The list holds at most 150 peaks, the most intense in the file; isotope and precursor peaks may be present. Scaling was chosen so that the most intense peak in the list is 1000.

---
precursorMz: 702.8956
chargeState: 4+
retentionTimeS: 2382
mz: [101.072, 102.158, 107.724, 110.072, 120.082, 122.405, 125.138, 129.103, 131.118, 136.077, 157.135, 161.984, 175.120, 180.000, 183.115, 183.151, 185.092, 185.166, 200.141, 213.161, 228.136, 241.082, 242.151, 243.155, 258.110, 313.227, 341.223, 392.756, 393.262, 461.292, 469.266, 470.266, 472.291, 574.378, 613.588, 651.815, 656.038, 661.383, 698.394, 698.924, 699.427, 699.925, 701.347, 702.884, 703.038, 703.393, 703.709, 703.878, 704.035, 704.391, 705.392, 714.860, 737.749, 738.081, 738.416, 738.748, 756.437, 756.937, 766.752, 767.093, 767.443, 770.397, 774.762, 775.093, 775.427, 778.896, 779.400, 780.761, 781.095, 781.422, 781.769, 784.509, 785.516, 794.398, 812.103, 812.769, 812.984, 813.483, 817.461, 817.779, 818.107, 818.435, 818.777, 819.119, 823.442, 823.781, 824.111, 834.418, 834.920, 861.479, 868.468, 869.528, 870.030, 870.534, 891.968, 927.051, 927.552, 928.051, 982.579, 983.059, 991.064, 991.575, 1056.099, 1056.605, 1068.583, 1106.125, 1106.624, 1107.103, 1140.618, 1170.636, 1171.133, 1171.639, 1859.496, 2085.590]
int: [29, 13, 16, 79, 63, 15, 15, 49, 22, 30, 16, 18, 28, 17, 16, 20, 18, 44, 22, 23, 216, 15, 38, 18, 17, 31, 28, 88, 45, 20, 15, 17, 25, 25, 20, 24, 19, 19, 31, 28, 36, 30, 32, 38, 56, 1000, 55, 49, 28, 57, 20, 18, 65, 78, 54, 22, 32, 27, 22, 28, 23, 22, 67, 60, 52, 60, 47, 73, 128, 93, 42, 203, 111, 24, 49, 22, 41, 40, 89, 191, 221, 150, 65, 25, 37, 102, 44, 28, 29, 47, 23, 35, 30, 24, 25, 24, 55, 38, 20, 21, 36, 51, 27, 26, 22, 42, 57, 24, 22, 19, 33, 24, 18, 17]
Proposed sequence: GGLLQETEQDLLDKFSLHPLATKVR
Reliability: 0.99
Modifications: none
Elemental formula: C125H206N34O39
Monoisotopic mass: 2807.5181 Da
Precursor error: +12.5 ppm
Intensity explained: 36%
Cleavages seen: 14 of 24
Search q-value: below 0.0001
Organism: Acididesulfobacillus acetoxydans
Measured neutral mass: 2807.553 Da
Order not shown by the fragments: G1-L3, T7-E8, K14-L17, P19-L20, A21-V24
Assignments: 101.072: Imm-Q, 110.072: Imm-H, 120.082: Imm-F, 175.120: y(1), 200.141: a(3), 228.136: b(3), 313.227: a(4), 341.223: b(4), 392.756: y(7)++, 461.292: y(8)++, 470.266: internal QDLL, 574.378: y(5), 698.394: precursor-H2O++++, 698.924: y(12)++, 699.427: y(12)++ isotope, 699.925: y(12)++ 2nd isotope, 737.749: y(19)+++, 738.081: y(19)+++ isotope, 738.416: y(19)+++ 2nd isotope, 738.748: y(19)+++ 3rd isotope, 756.437: y(13)++, 756.937: y(13)++ isotope, 780.761: y(20)+++, 781.095: y(20)+++ isotope, 784.509: y(7), 785.516: y(7) isotope, 812.984: y(14)++, 813.483: y(14)++ isotope, 823.442: y(21)+++, 823.781: y(21)+++ isotope, 824.111: y(21)+++ 2nd isotope, 869.528: y(15)++, 870.030: y(15)++ isotope, 870.534: y(15)++ 2nd isotope, 927.051: y(16)++, 991.064: y(17)++, 1106.125: y(19)++, 1106.624: y(19)++ isotope, 1170.636: y(20)++, 1171.133: y(20)++ isotope, 1171.639: y(20)++ 2nd isotope

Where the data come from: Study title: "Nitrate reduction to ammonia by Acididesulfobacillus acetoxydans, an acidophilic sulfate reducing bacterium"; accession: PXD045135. Taxon: Acididesulfobacillus acetoxydans. Sample details: strain: DSM 29876; material: cells; medium: anoxic basal medium with glycerol and yeast extract; time: mid-exponential phase; treatment: nitrate as electron acceptor (20 mM nitrate). Digested with trypsin. The spectra come from Orbitrap Exploris 480, and fragmentation was by HCD.